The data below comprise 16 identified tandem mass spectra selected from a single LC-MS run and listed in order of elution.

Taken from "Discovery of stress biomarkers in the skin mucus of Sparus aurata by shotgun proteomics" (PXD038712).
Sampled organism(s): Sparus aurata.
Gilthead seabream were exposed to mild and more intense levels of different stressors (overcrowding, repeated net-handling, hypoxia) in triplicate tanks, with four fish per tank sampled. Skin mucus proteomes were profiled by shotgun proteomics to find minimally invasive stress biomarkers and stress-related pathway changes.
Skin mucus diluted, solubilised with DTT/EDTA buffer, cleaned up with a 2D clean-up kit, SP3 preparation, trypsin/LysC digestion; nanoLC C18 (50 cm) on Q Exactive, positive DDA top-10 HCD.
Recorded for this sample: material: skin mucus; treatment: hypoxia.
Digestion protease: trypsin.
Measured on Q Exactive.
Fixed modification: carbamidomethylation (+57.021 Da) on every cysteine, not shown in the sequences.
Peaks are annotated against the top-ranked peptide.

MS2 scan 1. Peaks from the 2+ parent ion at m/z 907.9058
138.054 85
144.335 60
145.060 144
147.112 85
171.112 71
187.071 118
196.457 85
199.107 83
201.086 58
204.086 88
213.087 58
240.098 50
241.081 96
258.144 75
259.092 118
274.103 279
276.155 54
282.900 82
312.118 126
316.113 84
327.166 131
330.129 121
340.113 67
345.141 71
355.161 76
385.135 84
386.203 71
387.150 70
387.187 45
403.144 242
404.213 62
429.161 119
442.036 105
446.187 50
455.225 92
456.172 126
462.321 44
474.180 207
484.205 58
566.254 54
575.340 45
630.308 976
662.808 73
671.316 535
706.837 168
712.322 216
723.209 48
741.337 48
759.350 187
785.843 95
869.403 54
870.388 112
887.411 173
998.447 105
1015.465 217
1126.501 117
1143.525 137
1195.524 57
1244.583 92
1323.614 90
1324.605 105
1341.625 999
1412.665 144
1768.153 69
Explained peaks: {"y1": 147.112, "y2": 276.155, "y3": 404.213, "y5": 630.308, "y6": 759.350, "y7": 887.411, "y8": 1015.465, "y9": 1143.525, "y10": 1244.583, "y11": 1341.625, "y11++": 671.316, "y12": 1412.665, "y12++": 706.837, "b2": 145.060, "b3": 274.103, "b4": 403.144, "b5": 474.180, "y2-H2O": 258.144, "y3-H2O": 386.203, "y3-NH3": 387.187, "y6-H2O": 741.337, "y7-H2O": 869.403, "y7-NH3": 870.388, "y8-NH3": 998.447, "y9-NH3": 1126.501, "y11-H2O": 1323.614, "y11-NH3": 1324.605, "y11-NH3++": 662.808, "b4-H2O": 385.135, "b5-H2O": 456.172, "a5": 446.187, "int. PT-CO": 171.112, "int. GE": 187.071, "int. PT": 199.107, "int. EA": 201.086, "int. EE-H2O": 241.081, "int. EE": 259.092, "int. EEA-H2O": 312.118, "int. GEE": 316.113, "int. PTQ": 327.166, "int. EEA": 330.129, "int. QEP": 355.161, "int. EQE": 387.150, "int. PTQQ": 455.225, "int. QEPE": 484.205, "int. PTQQQE": 712.322}
Potential peptides:
* SGEEAPTQQQEPEQEK (near certain)

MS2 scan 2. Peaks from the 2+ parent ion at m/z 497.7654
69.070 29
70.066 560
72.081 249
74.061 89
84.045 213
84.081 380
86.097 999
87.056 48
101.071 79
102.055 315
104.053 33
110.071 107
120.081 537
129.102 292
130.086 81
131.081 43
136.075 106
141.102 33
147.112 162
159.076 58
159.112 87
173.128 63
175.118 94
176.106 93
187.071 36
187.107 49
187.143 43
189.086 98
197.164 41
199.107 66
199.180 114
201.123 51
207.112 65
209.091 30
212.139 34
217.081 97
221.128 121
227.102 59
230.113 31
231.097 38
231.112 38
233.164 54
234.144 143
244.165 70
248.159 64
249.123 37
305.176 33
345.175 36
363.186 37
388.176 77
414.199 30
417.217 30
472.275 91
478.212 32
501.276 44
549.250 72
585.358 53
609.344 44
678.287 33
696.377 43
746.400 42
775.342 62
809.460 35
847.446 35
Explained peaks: {"y1": 147.112, "y2": 234.144, "y7": 746.400, "y8": 847.446, "b2": 249.123, "y1-H2O": 129.102, "y1-NH3": 130.086, "b2-H2O": 231.112, "a2": 221.128, "int. EVNA": 414.199, "V immonium": 72.081, "T immonium": 74.061, "E-H2O immonium": 84.045, "K-NH3 immonium": 84.081, "N immonium": 87.056, "E immonium": 102.055, "F immonium": 120.081}
Potential peptides:
* FTEVNAVSK (near certain)

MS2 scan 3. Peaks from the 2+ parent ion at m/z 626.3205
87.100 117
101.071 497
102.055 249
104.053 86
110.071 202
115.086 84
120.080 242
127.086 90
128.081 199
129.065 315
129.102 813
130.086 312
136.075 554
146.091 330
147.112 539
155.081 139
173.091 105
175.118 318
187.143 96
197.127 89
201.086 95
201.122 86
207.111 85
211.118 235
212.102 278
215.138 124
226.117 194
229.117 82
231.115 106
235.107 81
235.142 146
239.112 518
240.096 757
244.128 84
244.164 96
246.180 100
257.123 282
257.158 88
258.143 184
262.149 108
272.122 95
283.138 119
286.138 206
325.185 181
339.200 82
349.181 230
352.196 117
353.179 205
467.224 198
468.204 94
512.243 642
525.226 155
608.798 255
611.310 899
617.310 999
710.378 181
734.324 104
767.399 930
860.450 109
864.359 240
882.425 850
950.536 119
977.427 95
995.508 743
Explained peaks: {"y1": 175.118, "y2": 262.149, "y3": 349.181, "y4": 512.243, "y5": 611.310, "y6": 710.378, "y7": 767.399, "y8": 882.425, "y9": 995.508, "b2": 257.123, "b2-H2O": 239.112, "b2-NH3": 240.096, "b3-H2O": 352.196, "b3-NH3": 353.179, "b4-H2O": 467.224, "b4-NH3": 468.204, "b5-NH3": 525.226, "a1": 101.071, "p-H2O++": 617.310, "int. LD-CO": 201.122, "int. LD": 229.117, "int. DGV": 272.122, "int. LDG": 286.138, "Y immonium": 136.075}
Potential peptides:
* QQLDGVVYSSR (near certain)

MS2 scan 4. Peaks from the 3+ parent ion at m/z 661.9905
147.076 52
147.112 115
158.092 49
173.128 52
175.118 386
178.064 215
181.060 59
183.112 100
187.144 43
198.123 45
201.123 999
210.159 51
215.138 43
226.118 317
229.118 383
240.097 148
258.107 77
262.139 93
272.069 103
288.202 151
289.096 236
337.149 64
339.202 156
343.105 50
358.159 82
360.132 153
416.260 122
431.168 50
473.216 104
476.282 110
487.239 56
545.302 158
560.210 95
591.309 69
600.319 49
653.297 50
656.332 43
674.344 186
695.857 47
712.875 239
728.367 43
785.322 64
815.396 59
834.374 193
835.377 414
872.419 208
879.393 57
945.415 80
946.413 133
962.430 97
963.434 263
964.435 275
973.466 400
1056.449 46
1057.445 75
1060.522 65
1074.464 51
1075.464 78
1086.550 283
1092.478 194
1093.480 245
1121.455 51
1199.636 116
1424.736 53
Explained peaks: {"y1": 175.118, "y2": 288.202, "y4": 476.282, "y5": 591.309, "y6": 728.367, "y7": 815.396, "y8": 872.419, "y9": 973.466, "y9++": 487.239, "y10": 1086.550, "y11": 1199.636, "y11++": 600.319, "y13": 1424.736, "y13++": 712.875, "b2": 289.096, "b3": 360.132, "b4": 431.168, "b5": 560.210, "b7": 785.322, "y1-NH3": 158.092, "b2-NH3": 272.069, "b3-NH3": 343.105, "int. PQI": 339.202}
Potential peptides:
* CQAAEPQIITGSHDSTIR (near certain)

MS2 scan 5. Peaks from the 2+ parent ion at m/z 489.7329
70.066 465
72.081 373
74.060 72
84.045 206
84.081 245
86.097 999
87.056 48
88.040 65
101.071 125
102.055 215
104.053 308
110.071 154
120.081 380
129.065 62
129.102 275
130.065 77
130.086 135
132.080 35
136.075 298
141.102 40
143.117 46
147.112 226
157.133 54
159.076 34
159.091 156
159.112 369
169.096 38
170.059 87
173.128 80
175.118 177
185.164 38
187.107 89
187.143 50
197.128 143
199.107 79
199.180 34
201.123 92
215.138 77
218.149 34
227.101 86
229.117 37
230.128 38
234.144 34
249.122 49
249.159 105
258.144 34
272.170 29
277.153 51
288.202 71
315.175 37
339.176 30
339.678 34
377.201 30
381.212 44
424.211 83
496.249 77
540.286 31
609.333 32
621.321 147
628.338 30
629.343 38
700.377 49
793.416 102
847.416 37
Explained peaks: {"y1": 147.112, "y3": 377.201, "y5": 621.321, "y7": 847.416, "y7++": 424.211, "y1-H2O": 129.102, "y1-NH3": 130.086, "y2-H2O": 258.144, "P immonium": 70.066, "T immonium": 74.060, "E-H2O immonium": 84.045, "K-NH3 immonium": 84.081, "E immonium": 102.055, "M immonium": 104.053, "F immonium": 120.081}
Potential peptides:
* MPEPFTEK (near certain)

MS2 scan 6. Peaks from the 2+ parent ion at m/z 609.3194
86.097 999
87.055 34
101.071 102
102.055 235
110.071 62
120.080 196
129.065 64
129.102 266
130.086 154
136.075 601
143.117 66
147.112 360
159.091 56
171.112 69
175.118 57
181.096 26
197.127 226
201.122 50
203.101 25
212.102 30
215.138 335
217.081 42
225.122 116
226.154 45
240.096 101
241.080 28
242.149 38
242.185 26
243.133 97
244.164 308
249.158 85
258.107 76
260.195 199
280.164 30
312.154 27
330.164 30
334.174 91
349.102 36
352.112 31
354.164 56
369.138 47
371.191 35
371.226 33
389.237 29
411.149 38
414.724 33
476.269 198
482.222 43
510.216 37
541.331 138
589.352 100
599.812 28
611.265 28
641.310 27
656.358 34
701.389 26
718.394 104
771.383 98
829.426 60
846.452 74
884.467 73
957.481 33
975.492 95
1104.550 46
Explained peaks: {"y1": 147.112, "y2": 260.195, "y3": 389.237, "y4": 476.269, "y5": 589.352, "y6": 718.394, "y7": 846.452, "y8": 975.492, "b2": 243.133, "y1-H2O": 129.102, "y1-NH3": 130.086, "y2-H2O": 242.185, "y3-H2O": 371.226, "y7-NH3": 829.426, "y7-H2O++": 414.724, "y8-H2O": 957.481, "b2-H2O": 225.122, "b3-H2O": 354.164, "b4-H2O": 482.222, "b5-H2O": 611.265, "a1": 102.055, "a2": 215.138, "int. IS": 201.122, "int. SE": 217.081, "int. EQ-H2O": 240.096, "int. EQ": 258.107, "int. EIS-H2O": 312.154, "int. EIS": 330.164, "int. LEQ": 371.191, "L/I immonium": 86.097, "Q immonium": 101.071}
Potential peptides:
* ELEQEISELK (near certain)

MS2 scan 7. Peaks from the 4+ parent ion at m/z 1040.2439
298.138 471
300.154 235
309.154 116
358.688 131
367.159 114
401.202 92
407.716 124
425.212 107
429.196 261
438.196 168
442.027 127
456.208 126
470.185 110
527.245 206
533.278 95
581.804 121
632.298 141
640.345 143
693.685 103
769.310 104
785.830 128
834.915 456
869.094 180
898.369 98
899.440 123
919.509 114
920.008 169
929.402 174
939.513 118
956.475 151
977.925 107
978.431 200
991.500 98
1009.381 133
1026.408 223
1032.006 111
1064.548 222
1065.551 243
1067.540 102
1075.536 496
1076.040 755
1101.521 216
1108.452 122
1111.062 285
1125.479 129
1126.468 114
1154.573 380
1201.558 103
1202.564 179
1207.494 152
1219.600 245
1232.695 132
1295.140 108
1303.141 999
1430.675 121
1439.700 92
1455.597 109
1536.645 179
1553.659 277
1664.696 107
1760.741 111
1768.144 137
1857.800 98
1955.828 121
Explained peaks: {"y15++": 834.915, "y16++": 899.440, "y18++": 991.500, "y19+++": 693.685, "y20++": 1075.536, "y21++": 1111.062, "y22++": 1154.573, "y25++": 1303.141, "y25+++": 869.094, "b3": 300.154, "b4": 429.196, "b8": 898.369, "b10": 1126.468, "b14": 1553.659, "b10-H2O": 1108.452, "b14-NH3": 1536.645, "a4": 401.202, "int. PAE": 298.138, "int. PAESA": 456.208, "int. PQED": 470.185, "int. PAESAA": 527.245, "y20++ 13C": 1076.040}
Potential peptides:
* ADLEPQEDNNAQEVPAESAAPALEPQLAERPEESAATNR (very likely)

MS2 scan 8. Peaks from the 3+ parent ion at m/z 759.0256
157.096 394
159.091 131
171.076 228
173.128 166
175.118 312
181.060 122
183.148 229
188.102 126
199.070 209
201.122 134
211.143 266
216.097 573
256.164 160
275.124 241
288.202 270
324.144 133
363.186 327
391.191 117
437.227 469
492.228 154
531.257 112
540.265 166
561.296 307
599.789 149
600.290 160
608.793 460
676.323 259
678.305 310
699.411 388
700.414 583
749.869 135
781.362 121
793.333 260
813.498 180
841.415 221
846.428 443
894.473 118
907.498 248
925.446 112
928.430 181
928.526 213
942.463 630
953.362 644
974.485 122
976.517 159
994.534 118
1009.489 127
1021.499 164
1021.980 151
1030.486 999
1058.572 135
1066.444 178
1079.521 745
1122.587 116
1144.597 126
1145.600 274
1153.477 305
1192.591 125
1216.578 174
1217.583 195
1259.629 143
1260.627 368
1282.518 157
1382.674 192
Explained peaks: {"y3": 363.186, "y4": 492.228, "y5": 678.305, "y6": 793.333, "y7": 953.362, "y8": 1066.444, "y9": 1153.477, "y10": 1282.518, "y17++": 1030.486, "b2": 216.097, "b8": 894.473, "b10": 1122.587, "y17-NH3++": 1021.980, "b2-NH3": 199.070, "b9-NH3": 976.517, "b11-NH3": 1192.591, "a2": 188.102, "W immonium": 159.091}
Potential peptides:
* TNPNRPITVESLCDWETDK (near certain)

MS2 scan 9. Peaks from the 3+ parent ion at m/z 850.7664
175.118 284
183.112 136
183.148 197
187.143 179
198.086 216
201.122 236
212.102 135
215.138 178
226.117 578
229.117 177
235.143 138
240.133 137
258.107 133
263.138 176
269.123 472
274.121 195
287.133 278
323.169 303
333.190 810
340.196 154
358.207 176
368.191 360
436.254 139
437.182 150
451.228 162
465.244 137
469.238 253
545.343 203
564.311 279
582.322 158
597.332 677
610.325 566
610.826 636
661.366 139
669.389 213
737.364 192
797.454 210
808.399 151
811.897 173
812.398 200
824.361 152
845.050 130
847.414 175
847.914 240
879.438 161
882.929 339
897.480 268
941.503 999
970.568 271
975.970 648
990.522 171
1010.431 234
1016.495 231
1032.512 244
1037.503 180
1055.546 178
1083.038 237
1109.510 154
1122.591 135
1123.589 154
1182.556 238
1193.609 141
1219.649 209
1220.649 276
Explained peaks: {"y2": 333.190, "y4": 545.343, "y8": 941.503, "y9": 1055.546, "y15++": 811.897, "y16++": 847.414, "y17++": 882.929, "y18++": 975.970, "y19++": 1032.512, "y20++": 1083.038, "b4": 287.133, "b4-H2O": 269.123, "b5-H2O": 368.191, "b6-H2O": 469.238, "b7-H2O": 582.322, "y15++ 13C": 812.398, "y16++ 13C": 847.914}
Potential peptides:
* AGGTVTIWAASGNATHNPPSDLVWK (very likely)

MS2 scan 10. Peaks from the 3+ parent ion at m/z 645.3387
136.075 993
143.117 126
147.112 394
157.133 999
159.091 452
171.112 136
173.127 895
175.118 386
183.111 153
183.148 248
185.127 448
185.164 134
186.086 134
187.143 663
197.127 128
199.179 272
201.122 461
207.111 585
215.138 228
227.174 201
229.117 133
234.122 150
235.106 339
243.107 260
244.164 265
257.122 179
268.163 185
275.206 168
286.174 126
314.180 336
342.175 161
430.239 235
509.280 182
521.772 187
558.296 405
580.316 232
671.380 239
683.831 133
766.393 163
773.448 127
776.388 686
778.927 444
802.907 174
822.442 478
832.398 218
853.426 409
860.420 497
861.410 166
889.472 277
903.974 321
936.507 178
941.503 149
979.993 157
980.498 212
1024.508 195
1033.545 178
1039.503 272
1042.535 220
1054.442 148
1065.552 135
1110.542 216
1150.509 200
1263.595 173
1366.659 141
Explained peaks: {"y1": 147.112, "y2": 244.164, "y5": 509.280, "y6": 580.316, "y7": 766.393, "y8": 853.426, "y9": 1039.503, "y10": 1110.542, "y13": 1366.659, "y13++": 683.831, "b3": 186.086, "b4": 243.107, "b5": 342.175, "a5": 314.180, "W immonium": 159.091}
Potential peptides:
* AGGGVLIAGQAWSWAGAHPK (near certain)

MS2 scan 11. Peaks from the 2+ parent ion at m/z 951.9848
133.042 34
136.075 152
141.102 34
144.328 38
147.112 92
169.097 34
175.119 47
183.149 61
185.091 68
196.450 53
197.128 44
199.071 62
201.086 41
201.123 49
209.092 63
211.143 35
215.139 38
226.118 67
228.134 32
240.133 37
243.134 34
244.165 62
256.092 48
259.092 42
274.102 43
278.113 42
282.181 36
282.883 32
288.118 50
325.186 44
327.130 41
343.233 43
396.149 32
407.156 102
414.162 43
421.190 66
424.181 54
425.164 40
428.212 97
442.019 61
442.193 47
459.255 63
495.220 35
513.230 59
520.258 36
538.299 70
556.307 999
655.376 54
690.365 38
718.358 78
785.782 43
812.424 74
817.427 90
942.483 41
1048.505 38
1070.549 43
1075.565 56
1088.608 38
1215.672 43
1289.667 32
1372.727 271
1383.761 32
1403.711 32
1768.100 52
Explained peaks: {"y1": 147.112, "y4": 459.255, "y5": 556.307, "y6": 655.376, "y9": 1075.565, "y12": 1372.727, "b3": 274.102, "y5-H2O": 538.299, "b3-H2O": 256.092, "b4-H2O": 327.130, "b5-H2O": 414.162, "b6-H2O": 513.230, "int. PS": 185.091, "int. VP": 197.128, "int. EA": 201.086, "int. SI": 201.123, "int. SEA": 288.118, "int. ICF": 421.190, "int. CFLV": 520.258, "int. PSICFL": 718.358, "C(cam) immonium": 133.042}
Potential peptides:
* GSEASVPSICFLVPPTNK (very likely)

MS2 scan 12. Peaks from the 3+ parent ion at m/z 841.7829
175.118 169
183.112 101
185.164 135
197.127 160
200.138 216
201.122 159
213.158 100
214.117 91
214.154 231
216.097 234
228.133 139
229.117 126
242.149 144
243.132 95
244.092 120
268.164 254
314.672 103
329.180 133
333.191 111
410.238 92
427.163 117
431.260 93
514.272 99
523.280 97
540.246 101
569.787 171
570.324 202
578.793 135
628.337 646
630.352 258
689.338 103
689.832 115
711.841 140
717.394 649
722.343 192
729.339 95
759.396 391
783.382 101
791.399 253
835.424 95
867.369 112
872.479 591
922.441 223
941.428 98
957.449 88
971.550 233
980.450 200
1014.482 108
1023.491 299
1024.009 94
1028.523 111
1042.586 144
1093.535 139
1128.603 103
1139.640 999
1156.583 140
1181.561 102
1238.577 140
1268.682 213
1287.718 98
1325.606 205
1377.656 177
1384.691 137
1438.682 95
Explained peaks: {"y4": 431.260, "y6": 630.352, "y7": 759.396, "y8": 872.479, "y9": 971.550, "y10": 1042.586, "y11": 1139.640, "y11++": 570.324, "y12": 1268.682, "b2": 242.149, "b3": 329.180, "b9": 1028.523, "b10": 1156.583, "b10++": 578.793, "b12": 1384.691, "b4-H2O": 410.238, "b7-NH3": 783.382, "b10-H2O++": 569.787, "a2": 214.154, "int. LS-H2O": 183.112, "int. VI-CO": 185.164, "int. QV-CO": 200.138, "int. LS": 201.122, "int. VI": 213.158, "int. DQ-CO": 216.097, "int. QV": 228.133, "int. DL": 229.117, "int. IE": 243.132, "int. DQ": 244.092, "int. PAV": 268.164}
Potential peptides:
* QLSVKEDLDQVEPAVIEAQNAVK (near certain)

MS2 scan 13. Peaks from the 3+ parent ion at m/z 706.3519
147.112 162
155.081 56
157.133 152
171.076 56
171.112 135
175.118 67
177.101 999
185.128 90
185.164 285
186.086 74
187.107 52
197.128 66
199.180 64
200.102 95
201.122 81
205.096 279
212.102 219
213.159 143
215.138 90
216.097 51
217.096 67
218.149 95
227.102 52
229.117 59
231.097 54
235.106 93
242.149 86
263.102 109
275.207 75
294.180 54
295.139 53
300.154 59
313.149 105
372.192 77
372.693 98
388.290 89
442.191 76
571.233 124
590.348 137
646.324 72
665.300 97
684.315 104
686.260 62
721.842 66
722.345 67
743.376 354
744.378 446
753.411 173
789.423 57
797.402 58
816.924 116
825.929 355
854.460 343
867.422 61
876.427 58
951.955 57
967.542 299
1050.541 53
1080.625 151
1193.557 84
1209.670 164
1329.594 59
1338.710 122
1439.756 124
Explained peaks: {"y1": 147.112, "y2": 275.207, "y3": 388.290, "y5": 590.348, "y6": 753.411, "y7": 854.460, "y8": 967.542, "y9": 1080.625, "y10": 1209.670, "y11": 1338.710, "y12": 1439.756, "y14++": 825.929, "b2": 205.096, "y14-H2O++": 816.924, "a2": 177.101, "int. LT-H2O": 197.128, "int. DL-CO": 201.122, "int. PN": 212.102, "int. LT": 215.138, "int. NT": 216.097, "int. DL": 229.117, "int. TE": 231.097, "int. FD-CO": 235.106, "int. FD": 263.102, "int. PNT-H2O": 295.139, "int. PNT": 313.149, "int. PNTE": 442.191, "int. PNTEE": 571.233, "int. PNTEEI": 684.315}
Potential peptides:
* GFFDPNTEEILTYSDLKK (near certain)

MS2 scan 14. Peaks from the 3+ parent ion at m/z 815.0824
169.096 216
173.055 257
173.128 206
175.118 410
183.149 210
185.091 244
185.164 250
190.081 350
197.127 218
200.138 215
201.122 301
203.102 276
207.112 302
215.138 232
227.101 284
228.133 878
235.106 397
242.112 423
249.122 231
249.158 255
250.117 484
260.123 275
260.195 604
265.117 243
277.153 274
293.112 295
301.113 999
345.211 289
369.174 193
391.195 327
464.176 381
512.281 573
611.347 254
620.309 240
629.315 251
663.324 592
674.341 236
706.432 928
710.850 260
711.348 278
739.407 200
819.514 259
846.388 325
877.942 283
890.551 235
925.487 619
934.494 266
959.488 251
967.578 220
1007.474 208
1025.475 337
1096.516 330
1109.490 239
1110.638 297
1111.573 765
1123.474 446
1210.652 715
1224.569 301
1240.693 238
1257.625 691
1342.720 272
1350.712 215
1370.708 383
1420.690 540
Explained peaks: {"y2": 260.195, "y4": 512.281, "y5": 611.347, "y6": 739.407, "y7": 925.487, "y10": 1210.652, "b2": 173.055, "b3": 301.113, "b4": 464.176}
Potential peptides:
* DGQYLLTGGDGGVVSVWQVHDLK (very likely)

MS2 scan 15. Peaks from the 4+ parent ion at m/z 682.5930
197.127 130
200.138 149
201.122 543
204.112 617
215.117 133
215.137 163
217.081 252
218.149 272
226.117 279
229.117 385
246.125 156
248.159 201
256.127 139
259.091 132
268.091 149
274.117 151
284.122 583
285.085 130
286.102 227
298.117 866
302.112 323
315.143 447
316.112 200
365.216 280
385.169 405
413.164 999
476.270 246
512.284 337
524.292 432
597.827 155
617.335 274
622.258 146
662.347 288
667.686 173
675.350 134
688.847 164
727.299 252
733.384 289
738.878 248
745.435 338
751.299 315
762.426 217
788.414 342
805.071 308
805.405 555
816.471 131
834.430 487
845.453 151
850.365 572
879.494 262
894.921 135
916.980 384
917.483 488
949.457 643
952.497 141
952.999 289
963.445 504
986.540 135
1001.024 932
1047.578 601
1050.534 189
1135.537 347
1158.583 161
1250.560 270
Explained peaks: {"y2": 218.149, "y3": 365.216, "y4": 512.284, "y6": 762.426, "y10++": 617.335, "y12++": 738.878, "y13++": 788.414, "y16++": 916.980, "y17++": 952.497, "y18++": 1001.024, "y18+++": 667.686, "y21++": 1158.583, "y22+++": 805.071, "b2": 315.143, "b6": 727.299, "y2-H2O": 200.138, "y2-NH3": 201.122, "b2-NH3": 298.117, "int. PAG": 226.117, "int. PGE": 284.122, "int. GEE": 316.112, "int. PGEE": 413.164, "y22+++ 13C": 805.405, "y16++ 13C": 917.483, "y17++ 13C": 952.999}
Potential peptides:
* WQPGEEPAGSIVQDSRLDHIFFAK (near certain)

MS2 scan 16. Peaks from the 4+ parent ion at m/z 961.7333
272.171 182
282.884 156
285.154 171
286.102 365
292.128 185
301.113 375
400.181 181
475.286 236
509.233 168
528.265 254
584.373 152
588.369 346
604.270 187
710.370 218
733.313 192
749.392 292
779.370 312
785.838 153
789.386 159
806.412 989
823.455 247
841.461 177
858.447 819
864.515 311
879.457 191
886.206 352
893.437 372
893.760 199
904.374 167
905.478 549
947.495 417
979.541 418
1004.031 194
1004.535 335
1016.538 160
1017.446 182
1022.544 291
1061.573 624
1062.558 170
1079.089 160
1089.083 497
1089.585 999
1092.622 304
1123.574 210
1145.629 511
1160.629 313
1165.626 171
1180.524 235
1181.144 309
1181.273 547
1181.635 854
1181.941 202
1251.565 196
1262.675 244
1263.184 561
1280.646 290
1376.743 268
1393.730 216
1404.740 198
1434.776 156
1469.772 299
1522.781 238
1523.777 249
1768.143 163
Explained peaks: {"y4": 475.286, "y5": 588.369, "y7": 864.515, "y8": 979.541, "y9": 1092.622, "y13": 1434.776, "y17++": 947.495, "y18++": 1004.031, "y20++": 1089.083, "y21++": 1145.629, "y22++": 1181.144, "y23++": 1262.675, "y27++": 1404.740, "y29+++": 1022.544, "b3-H2O": 286.102, "int. GGGL": 285.154, "int. EGGG": 301.113, "int. PGSAYQ": 604.270, "y18++ 13C": 1004.535, "y20++ 13C": 1089.585, "y23++ 13C": 1263.184}
Potential peptides:
* DTSPGSAYQEGGGLYALGLIHANHGGDIIDYLLSQLK (very likely)
Probable second peptide in the scan: EVVEAVTIVETPPMMVVGVVGYVNTPR, charge 3, m/z 962.51; its peaks: y2 272.171, b5 528.265, y6 749.392, y7 806.412, b8 841.461, y8 905.478, y10 1061.573, y11 1160.629